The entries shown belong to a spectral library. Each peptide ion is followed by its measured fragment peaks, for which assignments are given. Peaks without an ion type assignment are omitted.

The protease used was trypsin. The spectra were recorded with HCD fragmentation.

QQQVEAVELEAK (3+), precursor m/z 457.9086
102.055 47 imm. E
129.102 45 y1-18
130.086 22 y1-17
147.113 42 y1
200.139 44 y2-18
201.123 18 y2-17
215.139 32 internal EL-28
218.150 88 y2
229.119 29 internal VE
239.114 22 b2-18
240.098 40 b2-17
243.134 28 internal EL
257.124 38 b2
300.155 18 internal VEA
329.181 42 y3-18
347.192 28 y3
367.172 33 b3-18
368.156 77 b3-17
385.183 53 b3
460.276 56 y4
466.241 27 b4-18
467.222 32 b4-17
484.252 28 b4
571.308 35 y5-18
589.319 100 y5
595.282 22 b5-18
666.321 20 b6-18
688.387 47 y6
759.425 37 y7
Reliability: firm, 99%

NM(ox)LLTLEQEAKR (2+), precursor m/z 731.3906
175.119 66 y1
262.086 97 b2
311.171 20 b3-64
375.170 48 b3
571.293 30 b5-18
631.350 12 y5
760.395 36 y6
873.475 29 y7
974.528 100 y8
1087.610 61 y9
1200.698 38 y10
Reliability: firm, 99%

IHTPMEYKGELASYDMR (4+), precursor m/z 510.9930
110.072 28 imm. H
136.076 48 imm. Y
158.093 7 y1-17
175.119 19 y1
223.156 13 a2
239.114 17 internal HT
243.134 7 internal EL
251.150 64 b2
306.159 100 y2
334.188 7 b3-18
352.198 29 b3
358.143 6 internal PME
421.186 47 y3
584.250 22 y4
671.281 47 y5
724.308 6 y6-18
742.318 6 y6
854.388 7 b7-18
872.400 7 b7
Reliability: firm, 99%